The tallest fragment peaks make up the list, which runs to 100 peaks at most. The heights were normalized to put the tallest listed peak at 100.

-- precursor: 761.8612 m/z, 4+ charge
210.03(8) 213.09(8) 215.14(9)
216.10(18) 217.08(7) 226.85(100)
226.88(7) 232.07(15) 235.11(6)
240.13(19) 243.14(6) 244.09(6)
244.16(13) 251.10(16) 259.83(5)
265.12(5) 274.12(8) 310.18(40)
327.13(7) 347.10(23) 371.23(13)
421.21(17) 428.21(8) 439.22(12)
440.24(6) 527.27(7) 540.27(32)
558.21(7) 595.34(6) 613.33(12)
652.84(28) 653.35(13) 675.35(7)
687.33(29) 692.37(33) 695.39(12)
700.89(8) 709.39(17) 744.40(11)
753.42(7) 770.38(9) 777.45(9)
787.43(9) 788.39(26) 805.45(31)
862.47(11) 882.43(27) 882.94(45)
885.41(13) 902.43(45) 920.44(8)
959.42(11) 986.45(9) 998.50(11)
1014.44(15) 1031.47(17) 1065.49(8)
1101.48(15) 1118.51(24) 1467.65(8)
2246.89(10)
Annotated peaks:
internal-NT 216.10
internal-C[+57.0215]A 232.07
internal-SF 235.11
b2-H2O 240.13
internal-EN 244.09
internal-YS 251.10
internal-LC[+57.0215] 274.12
y2 310.18
internal-C[+57.0215]AD 347.10
b3 371.23
y3-H2O 421.21
y3 439.22
y4 540.27
b12 2+ 652.84
y5 687.33
b6 692.37
b13-NH3 2+ 700.89
b13 2+ 709.39
y6-H2O 770.38
a7 777.45
b7-H2O 787.43
y6 788.39
b7 805.45
b8 862.47
b16 2+ 882.43
b16 2+ M+1 882.94
y7-NH3 885.41
y7 902.43
b18-H2O 2+ 998.50
y8-NH3 1014.44
y8 1031.47
y9-NH3 1101.48
y9 1118.51
y12 1467.65
Putative peptide: KELSSFIGKGQELC[+57.0215]ADYSENTFTEYK [99%]
Modified residues: carbamidomethylation on C14
Chemical formula: C134H202N32O47S
Monoisotopic mass: 3043.4121 Da
Precursor mass error: +1.2 ppm
Share of listed intensity explained: 67%
Backbone bonds with an ion: 16 of 25
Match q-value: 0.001
Protein match: Vitamin D-binding protein (GC, F6T0P6)
Position in protein: 408-433
Species: Equus caballus
Residues the ladder does not order: K1-L3, S4-F6, K9-E12, A15-D16, Y25-K26

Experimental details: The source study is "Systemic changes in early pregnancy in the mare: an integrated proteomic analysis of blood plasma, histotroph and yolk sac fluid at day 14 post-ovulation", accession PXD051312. Sample source (organism): Equus caballus. Recorded for this sample: health: non-pregnant; time: day 14 post-ovulation. The protease used was trypsin. Peptides were fragmented with HCD.